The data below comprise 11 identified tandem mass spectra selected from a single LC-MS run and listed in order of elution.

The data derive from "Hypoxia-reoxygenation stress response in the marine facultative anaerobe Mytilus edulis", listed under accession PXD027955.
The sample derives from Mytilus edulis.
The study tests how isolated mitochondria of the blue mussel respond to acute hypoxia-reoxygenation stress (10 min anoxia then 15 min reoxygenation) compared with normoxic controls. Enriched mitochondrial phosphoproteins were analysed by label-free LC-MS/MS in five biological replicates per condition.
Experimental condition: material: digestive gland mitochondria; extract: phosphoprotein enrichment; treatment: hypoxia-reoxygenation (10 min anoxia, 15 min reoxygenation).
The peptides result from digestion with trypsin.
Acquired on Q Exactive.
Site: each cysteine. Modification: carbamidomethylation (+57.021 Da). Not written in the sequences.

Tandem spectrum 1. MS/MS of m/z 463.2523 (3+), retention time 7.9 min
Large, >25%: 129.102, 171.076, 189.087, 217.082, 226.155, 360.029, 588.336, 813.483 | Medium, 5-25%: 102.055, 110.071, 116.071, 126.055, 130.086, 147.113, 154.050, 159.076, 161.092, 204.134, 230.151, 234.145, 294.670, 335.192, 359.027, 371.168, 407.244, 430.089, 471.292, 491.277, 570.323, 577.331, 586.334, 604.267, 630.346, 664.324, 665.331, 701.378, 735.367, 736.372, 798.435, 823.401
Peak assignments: 129.102 = y1-H2O+ | 189.087 = a2+ | 588.336 = y6+ | 813.483 = y8+ | 226.155 = int(KP) | 217.082 = b2+ | 577.331 = y11-H2O++ | 147.113 = y1+ | 130.086 = y1-NH3+ | 294.670 = y6++ | 230.151 = int(TK) | 586.334 = y11++ | 234.145 = y2+ | 491.277 = y5+ | 335.192 = y3+ | 102.055 = E immonium | 471.292 = y9++ | 570.323 = y6-H2O+ | 407.244 = y8++
Candidate: SEETKPKPGVTSK
Match probability: 99%
Theoretical neutral mass: 1386.7355 Da; Share of listed intensity explained: 63%

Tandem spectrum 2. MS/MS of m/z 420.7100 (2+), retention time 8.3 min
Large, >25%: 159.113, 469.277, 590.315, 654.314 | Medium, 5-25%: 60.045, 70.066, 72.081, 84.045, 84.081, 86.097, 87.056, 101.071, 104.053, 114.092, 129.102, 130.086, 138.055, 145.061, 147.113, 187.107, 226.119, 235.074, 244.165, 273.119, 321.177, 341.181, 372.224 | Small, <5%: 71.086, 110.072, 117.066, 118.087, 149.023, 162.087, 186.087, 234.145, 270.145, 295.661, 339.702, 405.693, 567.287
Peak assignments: 159.113 = a2+ | 590.315 = y6-CH4SO+ | 654.314 = y6+ | 72.081 = V immonium | 129.102 = y1-H2O+ | 84.081 = K-NH3 immonium | 147.113 = y1+ | 187.107 = b2+ | 60.045 = a1+ | 104.053 = M immonium | 235.074 = int(SM(ox)) | 321.177 = y3+ | 130.086 = y1-NH3+ | 234.145 = y2+
Candidate: SVSM(ox)VSSK
Match probability: 99%
Theoretical neutral mass: 839.4059 Da; Share of listed intensity explained: 58%

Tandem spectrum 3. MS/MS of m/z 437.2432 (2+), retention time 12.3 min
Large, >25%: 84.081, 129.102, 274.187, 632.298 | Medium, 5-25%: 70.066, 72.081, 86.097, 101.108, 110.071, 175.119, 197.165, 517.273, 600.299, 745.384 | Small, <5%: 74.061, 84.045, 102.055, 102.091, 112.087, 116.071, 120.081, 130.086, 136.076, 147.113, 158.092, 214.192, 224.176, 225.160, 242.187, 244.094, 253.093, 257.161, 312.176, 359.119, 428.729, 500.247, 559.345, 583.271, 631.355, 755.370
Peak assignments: 84.081 = K-NH3 immonium | 274.187 = y2+ | 632.298 = y5+ | 745.384 = y6+ | 175.119 = y1+ | 86.097 = L/I immonium | 72.081 = V immonium | 517.273 = y4+ | 101.108 = a1+ | 600.299 = b5+ | 257.161 = y2-NH3+ | 359.119 = int(DQD) | 242.187 = b2+ | 158.092 = y1-NH3+ | 84.045 = Q-NH3 immonium | 583.271 = b5-NH3+ | 244.094 = int(DQ) | 224.176 = b2-H2O+ | 428.729 = precursor-NH3++ | 214.192 = a2+ | 500.247 = y4-NH3+ | 112.087 = R-NH3 immonium | 225.160 = b2-NH3+
Candidate: KIDQDVR
Match probability: 99%
Theoretical neutral mass: 872.4716 Da; Share of listed intensity explained: 73%

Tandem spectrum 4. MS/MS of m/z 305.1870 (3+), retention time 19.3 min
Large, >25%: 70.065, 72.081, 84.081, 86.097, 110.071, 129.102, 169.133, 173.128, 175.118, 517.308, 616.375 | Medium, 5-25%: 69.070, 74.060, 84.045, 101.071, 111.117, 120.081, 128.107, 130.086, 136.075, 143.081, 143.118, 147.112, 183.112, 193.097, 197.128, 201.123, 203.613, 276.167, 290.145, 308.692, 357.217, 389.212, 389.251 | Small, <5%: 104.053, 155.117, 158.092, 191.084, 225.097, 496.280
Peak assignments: 173.128 = a2+ | 70.065 = P immonium | 517.308 = y4+ | 169.133 = int(VP-CO) | 175.118 = y1+ | 72.081 = V immonium | 84.081 = K-NH3 immonium | 616.375 = y5+ | 357.217 = y6++ | 389.212 = y3+ | 197.128 = int(VP) | 74.060 = a1+ | 183.112 = b2-H2O+ | 201.123 = b2+ | 308.692 = y5++ | 290.145 = y2+ | 158.092 = y1-NH3+
Candidate: TVPVKVDR
Match probability: 99%
Theoretical neutral mass: 912.5393 Da; Share of listed intensity explained: 59%

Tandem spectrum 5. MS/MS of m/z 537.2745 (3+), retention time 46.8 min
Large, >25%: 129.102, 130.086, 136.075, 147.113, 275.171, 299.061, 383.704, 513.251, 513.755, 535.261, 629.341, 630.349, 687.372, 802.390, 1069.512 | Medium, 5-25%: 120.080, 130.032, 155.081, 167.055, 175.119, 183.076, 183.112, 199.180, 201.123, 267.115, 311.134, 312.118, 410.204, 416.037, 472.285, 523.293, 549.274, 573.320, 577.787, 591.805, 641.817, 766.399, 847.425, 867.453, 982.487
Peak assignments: 129.102 = y1-H2O+ | 147.113 = y1+ | 136.075 = Y immonium | 130.086 = y1-NH3+ | 535.261 = y9++ | 1069.512 = y9+ | 410.204 = b4-H2O+ | 867.453 = y7+ | 523.293 = b5-H2O+ | 591.805 = y10++ | 982.487 = y8+ | 183.076 = b2-NH3+ | 312.118 = b3-NH3+ | 311.134 = b3-H2O+
Candidate: QAEVLSDSQDKYVK
Match probability: 90%
Theoretical neutral mass: 1608.7995 Da; Share of listed intensity explained: 42%

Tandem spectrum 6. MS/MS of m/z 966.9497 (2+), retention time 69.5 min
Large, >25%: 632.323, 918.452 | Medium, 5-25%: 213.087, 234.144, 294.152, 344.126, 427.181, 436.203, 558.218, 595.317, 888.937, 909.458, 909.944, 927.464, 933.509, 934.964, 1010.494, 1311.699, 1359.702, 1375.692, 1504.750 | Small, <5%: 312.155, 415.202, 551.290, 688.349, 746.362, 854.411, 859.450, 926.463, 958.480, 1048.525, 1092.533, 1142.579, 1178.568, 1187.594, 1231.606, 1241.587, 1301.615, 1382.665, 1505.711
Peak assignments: 558.218 = b5+ | 1311.699 = y12-CH4SO+ | 1375.692 = y12+ | 934.964 = precursor-CH4SO++ | 294.152 = y2+ | 344.126 = b3+ | 688.349 = y12++ | 1092.533 = y9+ | 551.290 = y4+
Candidate: MPDVDPSVQANLDKEM(ox)K
Match probability: 90%
Theoretical neutral mass: 1931.8969 Da; Share of listed intensity explained: 24%

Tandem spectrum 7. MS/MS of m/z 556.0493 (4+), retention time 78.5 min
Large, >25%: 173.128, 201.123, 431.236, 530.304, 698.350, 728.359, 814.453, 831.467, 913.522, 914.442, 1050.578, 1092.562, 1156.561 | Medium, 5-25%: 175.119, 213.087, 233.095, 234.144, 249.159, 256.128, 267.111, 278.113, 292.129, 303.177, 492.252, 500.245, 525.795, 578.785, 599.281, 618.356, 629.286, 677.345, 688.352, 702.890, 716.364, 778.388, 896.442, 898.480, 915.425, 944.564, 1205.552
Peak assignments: 814.453 = y8+ | 173.128 = int(VT-CO) | 431.236 = y4+ | 913.522 = y9+ | 1050.578 = y10+ | 201.123 = int(VT) | 698.350 = b6-H2O+ | 530.304 = y5+ | 599.281 = b5-H2O+ | 702.890 = y14++ | 525.795 = y10++ | 213.087 = int(PD) | 175.119 = y1+ | 256.128 = int(PSA) | 303.177 = y3+ | 716.364 = b6+
Candidate: EFKPDVTPSAVHVGNIVQGAR
Match probability: 90%
Theoretical neutral mass: 2220.1651 Da; Share of listed intensity explained: 53%

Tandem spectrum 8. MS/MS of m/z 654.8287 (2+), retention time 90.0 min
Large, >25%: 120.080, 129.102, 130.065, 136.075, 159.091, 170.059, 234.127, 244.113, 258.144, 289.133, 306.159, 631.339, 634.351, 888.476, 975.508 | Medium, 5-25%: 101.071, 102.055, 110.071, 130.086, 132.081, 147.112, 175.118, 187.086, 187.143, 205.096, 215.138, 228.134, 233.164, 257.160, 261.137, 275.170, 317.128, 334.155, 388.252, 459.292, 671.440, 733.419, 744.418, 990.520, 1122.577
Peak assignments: 120.080 = F immonium | 159.091 = W immonium | 975.508 = y10+ | 306.159 = a2+ | 129.102 = y1-H2O+ | 631.339 = y6+ | 258.144 = y2-NH3+ | 888.476 = y9+ | 147.112 = y1+ | 275.170 = y2+ | 1122.577 = y11+ | 459.292 = y4+ | 101.071 = Q immonium | 257.160 = y2-H2O+ | 334.155 = b2+ | 388.252 = y3+ | 744.418 = y7+ | 130.086 = y1-NH3+
Candidate: WFSGSIGDAIQK
Match probability: 90%
Theoretical neutral mass: 1307.6510 Da; Share of listed intensity explained: 54%

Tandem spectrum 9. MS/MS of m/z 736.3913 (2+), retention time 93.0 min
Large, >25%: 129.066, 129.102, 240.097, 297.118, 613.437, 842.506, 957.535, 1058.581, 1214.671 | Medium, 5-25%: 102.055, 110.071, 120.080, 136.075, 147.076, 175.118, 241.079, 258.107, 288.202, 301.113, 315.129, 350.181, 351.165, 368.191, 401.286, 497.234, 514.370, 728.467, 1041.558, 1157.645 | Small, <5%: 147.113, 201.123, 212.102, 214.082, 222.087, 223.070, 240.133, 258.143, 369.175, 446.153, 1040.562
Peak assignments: 1058.581 = y9+ | 1214.671 = y11+ | 297.118 = b3-H2O+ | 842.506 = y7+ | 240.097 = b2-H2O+ | 957.535 = y8+ | 613.437 = y5+ | 175.118 = y1+ | 514.370 = y4+ | 401.286 = y3+ | 315.129 = b3+ | 288.202 = y2+ | 728.467 = y6+ | 258.107 = b2+ | 1157.645 = y10+ | 102.055 = a1+ | 1041.558 = y9-NH3+ | 241.079 = b2-NH3+ | 497.234 = b5-H2O+ | 446.153 = int(TDND) | 258.143 = int(GVT) | 240.133 = int(GVT-H2O) | 1040.562 = y9-H2O+ | 201.123 = int(VT)
Candidate: EQGVTDNDVLLLR
Match probability: 99%
Theoretical neutral mass: 1470.7678 Da; Share of listed intensity explained: 74%

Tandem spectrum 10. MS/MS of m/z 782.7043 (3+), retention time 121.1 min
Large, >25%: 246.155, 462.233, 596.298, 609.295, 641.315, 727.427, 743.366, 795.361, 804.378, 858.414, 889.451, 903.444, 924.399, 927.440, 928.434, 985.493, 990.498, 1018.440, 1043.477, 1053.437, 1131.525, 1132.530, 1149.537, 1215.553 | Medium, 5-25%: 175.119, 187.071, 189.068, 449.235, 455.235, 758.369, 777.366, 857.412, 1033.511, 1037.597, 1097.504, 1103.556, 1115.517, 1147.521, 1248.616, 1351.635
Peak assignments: 858.414 = b8+ | 1018.440 = b9+ | 928.434 = y8+ | 1215.553 = y11+ | 743.366 = y6+ | 1043.477 = y9+ | 596.298 = y5+ | 1132.530 = b10+ isotope | 1131.525 = b10+ | 449.235 = y4+ | 189.068 = b2+ | 857.412 = y7+ | 1097.504 = y10-NH3+
Candidate: MGVADRLDCITADANFFSTNK
Match probability: 90%
Theoretical neutral mass: 2345.0780 Da; Share of listed intensity explained: 33%

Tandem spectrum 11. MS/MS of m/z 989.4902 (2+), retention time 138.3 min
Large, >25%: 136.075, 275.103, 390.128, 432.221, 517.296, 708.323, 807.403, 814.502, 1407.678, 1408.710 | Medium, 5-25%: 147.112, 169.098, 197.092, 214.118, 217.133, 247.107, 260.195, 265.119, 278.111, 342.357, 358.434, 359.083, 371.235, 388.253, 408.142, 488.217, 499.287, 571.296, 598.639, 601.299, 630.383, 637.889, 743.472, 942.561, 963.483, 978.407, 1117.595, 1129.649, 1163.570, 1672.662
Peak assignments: 136.075 = Y immonium | 814.502 = y7+ | 517.296 = y4+ | 214.118 = b2+ | 388.253 = y3+ | 630.383 = y5+ | 942.561 = y8+ | 147.112 = y1+ | 743.472 = y6+ | 499.287 = y4-H2O+ | 260.195 = y2+ | 197.092 = b2-NH3+
Candidate: VNYDDENWQALIEQLK
Match probability: 90%
Theoretical neutral mass: 1976.9480 Da; Share of listed intensity explained: 33%